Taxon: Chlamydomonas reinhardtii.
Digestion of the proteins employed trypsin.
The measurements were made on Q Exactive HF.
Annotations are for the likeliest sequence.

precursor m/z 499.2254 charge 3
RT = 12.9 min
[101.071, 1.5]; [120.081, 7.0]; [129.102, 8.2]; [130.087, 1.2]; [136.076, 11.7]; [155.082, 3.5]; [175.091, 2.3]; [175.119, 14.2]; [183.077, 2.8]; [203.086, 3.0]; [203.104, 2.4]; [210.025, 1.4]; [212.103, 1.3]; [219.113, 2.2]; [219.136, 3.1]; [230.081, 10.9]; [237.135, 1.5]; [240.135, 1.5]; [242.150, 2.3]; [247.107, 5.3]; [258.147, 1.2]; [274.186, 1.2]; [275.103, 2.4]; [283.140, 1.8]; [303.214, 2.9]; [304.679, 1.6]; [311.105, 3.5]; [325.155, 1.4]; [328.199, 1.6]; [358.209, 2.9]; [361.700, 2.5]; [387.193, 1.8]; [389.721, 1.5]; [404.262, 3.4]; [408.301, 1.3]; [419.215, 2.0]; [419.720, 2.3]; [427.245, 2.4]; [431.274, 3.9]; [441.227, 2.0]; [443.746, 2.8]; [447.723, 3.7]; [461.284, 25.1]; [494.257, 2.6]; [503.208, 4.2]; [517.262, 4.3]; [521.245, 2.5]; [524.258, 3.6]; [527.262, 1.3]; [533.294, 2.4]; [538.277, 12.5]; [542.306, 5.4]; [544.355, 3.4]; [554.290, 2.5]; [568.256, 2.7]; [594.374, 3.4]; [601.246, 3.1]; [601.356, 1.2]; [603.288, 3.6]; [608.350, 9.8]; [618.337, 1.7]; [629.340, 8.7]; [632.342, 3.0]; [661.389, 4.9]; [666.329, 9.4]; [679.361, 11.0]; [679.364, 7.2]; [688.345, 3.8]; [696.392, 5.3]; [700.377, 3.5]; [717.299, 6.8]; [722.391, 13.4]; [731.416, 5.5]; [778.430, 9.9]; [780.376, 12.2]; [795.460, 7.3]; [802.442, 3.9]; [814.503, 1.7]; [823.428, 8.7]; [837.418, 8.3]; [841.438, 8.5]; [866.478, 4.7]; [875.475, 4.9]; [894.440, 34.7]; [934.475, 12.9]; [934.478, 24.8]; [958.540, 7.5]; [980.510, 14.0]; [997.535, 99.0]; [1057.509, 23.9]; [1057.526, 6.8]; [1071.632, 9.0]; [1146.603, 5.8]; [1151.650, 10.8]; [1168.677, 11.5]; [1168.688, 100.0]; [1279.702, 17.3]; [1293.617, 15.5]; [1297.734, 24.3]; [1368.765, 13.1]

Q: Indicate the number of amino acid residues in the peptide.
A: Its length is 12 residues.

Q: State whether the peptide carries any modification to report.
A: Yes. Modification entry: oxidation on M2.

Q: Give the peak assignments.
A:
y1	175.119
y2	303.214
y3	404.262
y4	461.284
y5	608.350
y5 2+	304.679
y6	722.391
y6 2+	361.700
y7	837.418
y7 2+	419.215
y8	894.440
y8 2+	447.723
y9	1057.509
b2	311.105
b2-CH4SO	247.107
Imm-Q	101.071
Imm-F	120.081
Imm-Y	136.076

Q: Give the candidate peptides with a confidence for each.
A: YM[Oxidation]QYGDNFGTKR (prob. 0.99)

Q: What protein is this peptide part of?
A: NADH dehydrogenase [ubiquinone] iron-sulfur protein 4, mitochondrial (Q6UP29), residues 159 to 170 (not unique: other genes encoding it, 1).

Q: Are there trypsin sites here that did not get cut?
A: 1 missed, following K11.

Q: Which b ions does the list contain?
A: b2.